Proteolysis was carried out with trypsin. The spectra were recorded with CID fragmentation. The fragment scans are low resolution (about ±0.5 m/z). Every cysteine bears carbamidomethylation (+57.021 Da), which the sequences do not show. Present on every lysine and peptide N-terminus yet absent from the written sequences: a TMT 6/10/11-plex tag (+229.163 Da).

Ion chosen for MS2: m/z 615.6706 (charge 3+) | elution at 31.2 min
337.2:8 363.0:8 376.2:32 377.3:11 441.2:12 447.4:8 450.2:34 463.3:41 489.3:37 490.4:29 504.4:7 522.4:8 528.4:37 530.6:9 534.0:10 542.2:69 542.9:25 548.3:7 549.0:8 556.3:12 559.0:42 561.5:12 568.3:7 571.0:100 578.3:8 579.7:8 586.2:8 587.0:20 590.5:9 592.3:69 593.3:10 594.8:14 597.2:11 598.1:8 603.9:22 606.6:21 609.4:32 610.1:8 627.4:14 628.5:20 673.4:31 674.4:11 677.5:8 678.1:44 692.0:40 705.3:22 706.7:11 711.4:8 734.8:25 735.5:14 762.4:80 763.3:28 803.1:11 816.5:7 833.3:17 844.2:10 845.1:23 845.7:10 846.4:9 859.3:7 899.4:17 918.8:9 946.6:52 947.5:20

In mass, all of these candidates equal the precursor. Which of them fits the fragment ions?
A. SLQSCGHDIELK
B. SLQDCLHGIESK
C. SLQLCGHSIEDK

B, peptide SLQDCLHGIESK.

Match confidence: very high
Peaks accounted for: b4++ at 337.2, y1 at 376.2, y1 iso1 at 377.3, y6++ at 450.2, y2 at 463.3, b7++ at 542.2, b8++ at 571.0, y8++ at 587.0, y3 at 592.3, y3 iso1 at 593.3, b9++ at 627.4, b4 at 673.4, b4 iso1 at 674.4, b10++ at 692.0, y4 at 705.3, b11++ at 735.5, y5 at 762.4, y5 iso1 at 763.3, b5 at 833.3, y6 at 899.4, b6 at 946.6, b6 iso1 at 947.5